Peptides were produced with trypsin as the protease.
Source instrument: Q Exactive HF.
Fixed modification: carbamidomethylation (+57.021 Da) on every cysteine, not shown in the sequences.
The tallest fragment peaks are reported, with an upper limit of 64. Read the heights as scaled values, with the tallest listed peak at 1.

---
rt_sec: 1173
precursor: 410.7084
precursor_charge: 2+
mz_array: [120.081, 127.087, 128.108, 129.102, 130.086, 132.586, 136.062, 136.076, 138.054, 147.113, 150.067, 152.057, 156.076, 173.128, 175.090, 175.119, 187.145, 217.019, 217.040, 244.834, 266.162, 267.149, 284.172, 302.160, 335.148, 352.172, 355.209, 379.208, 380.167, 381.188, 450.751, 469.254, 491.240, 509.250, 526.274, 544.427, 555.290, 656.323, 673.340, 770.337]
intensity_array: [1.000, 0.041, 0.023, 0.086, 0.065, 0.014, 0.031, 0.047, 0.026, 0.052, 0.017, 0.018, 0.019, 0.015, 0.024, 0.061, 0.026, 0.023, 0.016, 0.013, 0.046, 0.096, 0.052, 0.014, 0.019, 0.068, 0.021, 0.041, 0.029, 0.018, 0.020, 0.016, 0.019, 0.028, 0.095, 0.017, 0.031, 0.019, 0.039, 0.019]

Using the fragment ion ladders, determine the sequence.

The precursor appears at m/z 410.7084 with charge 2+; its neutral mass is 819.402 Da.

We read the y series from the C-terminus, starting from water plus a proton (19.018):
y1 147.113: +128.095 = K
y2 284.172: +137.059 = H
y4 469.254: +185.082 = perhaps A + N, or G + Q (order unknown)
y5 526.274: +57.020 = G
y6 673.340: +147.066 = F
Mass difference, last y ion to MH+: 147.07 = F

Sequence with mass gaps: FFG<185.082>HK.

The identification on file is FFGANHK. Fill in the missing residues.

AN weighs 185.080, for the gap of 185.082.
Peptide mass: 819.403 Da (calculated).

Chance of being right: 99%
Fragment assignments: [(147.113, "y1"), (284.172, "y2"), (469.254, "y4"), (526.274, "y5"), (673.340, "y6"), (129.102, "y1-H2O"), (130.086, "y1-NH3"), (266.162, "y2-H2O"), (381.188, "y3-NH3"), (509.250, "y5-NH3"), (656.323, "y6-NH3"), (267.149, "a2"), (380.167, "GANH internal"), (120.081, "imm F")]